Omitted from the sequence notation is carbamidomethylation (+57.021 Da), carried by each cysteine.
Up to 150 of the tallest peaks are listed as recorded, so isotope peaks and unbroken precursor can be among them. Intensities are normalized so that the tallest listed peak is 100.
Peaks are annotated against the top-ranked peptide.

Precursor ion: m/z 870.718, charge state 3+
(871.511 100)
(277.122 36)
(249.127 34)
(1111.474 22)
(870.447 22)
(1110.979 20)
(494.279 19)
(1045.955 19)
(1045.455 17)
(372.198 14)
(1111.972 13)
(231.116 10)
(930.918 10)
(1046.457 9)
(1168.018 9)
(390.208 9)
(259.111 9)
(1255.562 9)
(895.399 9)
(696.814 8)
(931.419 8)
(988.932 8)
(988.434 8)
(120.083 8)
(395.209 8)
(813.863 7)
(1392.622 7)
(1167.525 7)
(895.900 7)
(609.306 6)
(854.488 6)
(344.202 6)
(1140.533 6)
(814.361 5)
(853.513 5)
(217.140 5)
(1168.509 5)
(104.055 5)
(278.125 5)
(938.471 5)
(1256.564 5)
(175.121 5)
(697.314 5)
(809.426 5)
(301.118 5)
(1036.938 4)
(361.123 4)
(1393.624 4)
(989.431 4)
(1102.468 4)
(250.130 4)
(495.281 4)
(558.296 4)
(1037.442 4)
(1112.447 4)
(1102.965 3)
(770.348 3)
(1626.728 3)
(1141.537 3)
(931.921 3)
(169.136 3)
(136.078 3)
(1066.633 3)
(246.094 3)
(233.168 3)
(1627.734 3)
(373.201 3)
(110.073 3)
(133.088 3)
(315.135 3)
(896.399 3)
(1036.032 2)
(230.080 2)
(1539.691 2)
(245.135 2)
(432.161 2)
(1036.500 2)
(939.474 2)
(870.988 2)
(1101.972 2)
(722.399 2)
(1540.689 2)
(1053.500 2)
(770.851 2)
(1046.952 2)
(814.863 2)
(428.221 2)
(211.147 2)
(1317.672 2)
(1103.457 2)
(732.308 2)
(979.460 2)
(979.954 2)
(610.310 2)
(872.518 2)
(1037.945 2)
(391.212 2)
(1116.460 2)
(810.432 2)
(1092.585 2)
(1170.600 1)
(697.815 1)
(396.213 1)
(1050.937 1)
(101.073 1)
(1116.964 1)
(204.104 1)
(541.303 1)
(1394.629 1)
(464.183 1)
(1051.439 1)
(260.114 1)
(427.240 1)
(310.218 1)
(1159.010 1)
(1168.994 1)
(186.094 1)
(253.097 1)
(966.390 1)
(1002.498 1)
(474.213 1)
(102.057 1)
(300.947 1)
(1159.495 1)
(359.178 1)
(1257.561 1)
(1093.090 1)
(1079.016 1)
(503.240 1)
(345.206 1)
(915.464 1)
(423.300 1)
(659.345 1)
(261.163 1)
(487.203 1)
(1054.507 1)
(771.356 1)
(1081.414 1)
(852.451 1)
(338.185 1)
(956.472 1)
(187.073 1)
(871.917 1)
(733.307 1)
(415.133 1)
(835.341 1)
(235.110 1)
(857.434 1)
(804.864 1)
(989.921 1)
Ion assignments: y1 175.12 | y2 338.19 | y3 395.21 | y4 494.28 | y5 609.31 | y6 722.40 | y7 809.43 | y8 938.47 | y9 1053.50 | y10 1140.53 | y11 1255.56 | y12 1392.62 | y12++ 696.81 | y13 1539.69 | y13++ 770.35 | y14 1626.73 | y14++ 813.86 | y15++ 895.40 | y16++ 930.92 | y17++ 988.43 | y18++ 1045.46 | y19++ 1110.98 | y20++ 1167.53 | b2 277.12 | b3 390.21 | y14-H2O++ 804.86 | y18-NH3++ 1036.94 | y19-H2O++ 1101.97 | y19-NH3++ 1102.47 | y20-NH3++ 1159.01 | b2-H2O 259.11 | b3-H2O 372.20 | b4-H2O 503.24 | b6-H2O 732.31 | a1 102.06 | a2 249.13 | internal-IM-CO 217.14 | internal-ND 230.08 | internal-FI-CO 233.17 | internal-AY 235.11 | internal-IM 245.14 | internal-MN 246.09 | internal-HD 253.10 | internal-FI 261.16 | internal-NDA 301.12 | internal-IMN 359.18 | internal-MND 361.12 | internal-MNDA 432.16 | internal-NDAY 464.18 | internal-SFHD 487.20 | immonium M 104.06 | immonium H 110.07 | immonium F 120.08 | immonium Y 136.08 | a2 isotope 250.13 | b2-H2O isotope 260.11 | b2 isotope 278.13 | b3-H2O isotope 373.20 | b3 isotope 391.21 | y3 isotope 396.21 | y4 isotope 495.28 | y5 isotope 610.31 | y12++ isotope 697.31 | y12++ 2nd isotope 697.82 | b6-H2O isotope 733.31 | y13++ isotope 770.85 | y13++ 2nd isotope 771.36 | y7 isotope 810.43 | y14++ isotope 814.36 | y14++ 2nd isotope 814.86 | y15++ isotope 895.90 | y15++ 2nd isotope 896.40 | y16++ isotope 931.42 | y16++ 2nd isotope 931.92 | y8 isotope 939.47 | y17++ isotope 988.93 | y17++ 2nd isotope 989.43 | y18-NH3++ isotope 1037.44 | y18-NH3++ 2nd isotope 1037.95 | y18++ isotope 1045.96 | y18++ 2nd isotope 1046.46 | y18++ 3rd isotope 1046.95 | y9 isotope 1054.51 | y19-NH3++ isotope 1102.97 | y19++ isotope 1111.47 | y19++ 2nd isotope 1111.97 | y10 isotope 1141.54 | y20++ isotope 1168.02 | y11 isotope 1256.56 | y11 2nd isotope 1257.56 | y12 isotope 1393.62 | y12 2nd isotope 1394.63 | y13 isotope 1540.69 | y14 isotope 1627.73
Sequences that fit:
- EFIMNDAYSFHDSDESLDVGYR, 0.99
Formula: C114H160N28O41S
Cleavages seen: 20 of 21
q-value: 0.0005
Further peaks fit a co-eluting peptide: DAQLLLEDIGGKENISAVTHCATR (3+, m/z 871.12): b2 187.07 | b3 315.14 | b4 428.22 | b5 541.30 | y8 915.46 | y9 1002.50

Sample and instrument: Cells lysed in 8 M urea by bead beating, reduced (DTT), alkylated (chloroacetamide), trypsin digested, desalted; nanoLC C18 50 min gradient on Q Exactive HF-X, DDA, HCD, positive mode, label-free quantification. Digestion of the proteins employed trypsin. Setup: Q Exactive HF-X, HCD.